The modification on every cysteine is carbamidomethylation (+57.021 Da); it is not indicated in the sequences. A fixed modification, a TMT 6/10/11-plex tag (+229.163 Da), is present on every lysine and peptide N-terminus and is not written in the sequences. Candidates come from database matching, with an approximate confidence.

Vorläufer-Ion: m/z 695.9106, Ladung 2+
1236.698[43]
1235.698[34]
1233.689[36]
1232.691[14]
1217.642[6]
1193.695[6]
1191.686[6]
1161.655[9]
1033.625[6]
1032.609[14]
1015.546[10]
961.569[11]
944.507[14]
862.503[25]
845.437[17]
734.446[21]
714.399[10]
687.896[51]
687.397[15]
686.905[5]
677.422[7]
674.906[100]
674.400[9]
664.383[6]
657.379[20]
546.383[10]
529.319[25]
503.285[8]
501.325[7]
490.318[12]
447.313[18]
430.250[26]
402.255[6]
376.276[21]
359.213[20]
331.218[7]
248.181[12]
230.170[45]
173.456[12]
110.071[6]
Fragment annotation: y_1 +K 376.276 | y_2 +A 447.313 | y_3 +V 546.383 | y_4 +M 677.422 | y_5 +G 734.446 | y_6 +Q 862.503 | y_7 +V 961.569 | y_8 +A 1032.609 | b_1 +E 359.213 | b_2 +A 430.250 | b_3 +V 529.319 | b_4 +Q 657.379 | b_5 +G 714.399 | b_6 +M 845.437 | b_7 +V 944.507 | b_8 +A 1015.546 | a_1 331.218 | a_2 402.255 | a_3 501.325 | parent-H2O++ 686.905 | parent-NH3++ 687.397 | intact tag 230.170
Proposed peptide: EAVQGMVAK
Chance of being right: 0.99
Other contenders: n/a
Mods: only the fixed ones
Formula: C55[13C]8H109N13[15N]2O17S
Calculated monoisotopic mass: 1389.8056 Da
Mass error: +0.8 ppm
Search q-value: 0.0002
Organism: Homo sapiens
Neutral mass: 1389.807 Da
Order not fixed by the main ion series: none

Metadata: Sample organism: Homo sapiens. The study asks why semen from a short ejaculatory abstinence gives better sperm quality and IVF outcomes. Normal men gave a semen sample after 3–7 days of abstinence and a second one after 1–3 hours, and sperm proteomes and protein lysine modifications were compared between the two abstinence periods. The sample: material: sperm from semen; clinical group: normal. Cleavage enzyme: trypsin. Instrument = Orbitrap Fusion; fragmentation = HCD.